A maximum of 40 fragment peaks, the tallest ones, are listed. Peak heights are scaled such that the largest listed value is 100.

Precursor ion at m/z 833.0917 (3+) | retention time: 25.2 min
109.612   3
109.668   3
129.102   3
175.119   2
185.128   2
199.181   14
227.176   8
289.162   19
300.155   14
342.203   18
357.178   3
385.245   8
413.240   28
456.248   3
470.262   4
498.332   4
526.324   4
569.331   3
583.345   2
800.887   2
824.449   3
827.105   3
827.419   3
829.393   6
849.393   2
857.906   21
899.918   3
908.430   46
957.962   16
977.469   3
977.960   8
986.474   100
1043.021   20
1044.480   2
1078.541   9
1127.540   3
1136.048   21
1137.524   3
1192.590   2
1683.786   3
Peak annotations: y18^2+ at 986.474, y16^2+ at 908.430, b4 at 413.240, y21^2+ at 1136.048, y15^2+ at 857.906, y19^2+ at 1043.021, y2 at 289.162, b3 at 342.203, y17^2+ at 957.962, internal-LDA at 300.155, a2 at 199.181, y20^2+ at 1078.541, b2 at 227.176, y18-NH3^2+ at 977.960, a4 at 385.245, y14^2+ at 829.393, a5 at 498.332, b5 at 526.324, y16-NH3^2+ at 899.918, y18-H2O^2+ at 977.469, internal-DAIG at 357.178, y21-NH3^2+ at 1127.540, parent-NH3^3+ at 827.419, y22^2+ at 1192.590, y1 at 175.119, b6 at 583.345, y13^2+ at 800.887, y15-NH3^2+ at 849.393, internal-AI at 185.128
Candidates, best first:
1. ILDAIGVTGGTNVQFAHNREDNR 0.99
Monoisotopic mass: 2496.2469 Da; Error: +2.5 ppm; Matched intensity: 92%; Backbone bonds with an ion: 12 of 22; Measured neutral mass: 2496.253 Da

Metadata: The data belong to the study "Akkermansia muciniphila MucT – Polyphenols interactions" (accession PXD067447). The origin of the sample is Akkermansia muciniphila ATCC BAA-835. Sample conditions: strain: MucT (ATCC BAA-835); material: cells; medium: basal medium; treatment: vehicle control; time: 21 h. The peptides come from proteins digested with trypsin. Acquisition details: instrument Orbitrap Exploris 480, fragmentation HCD.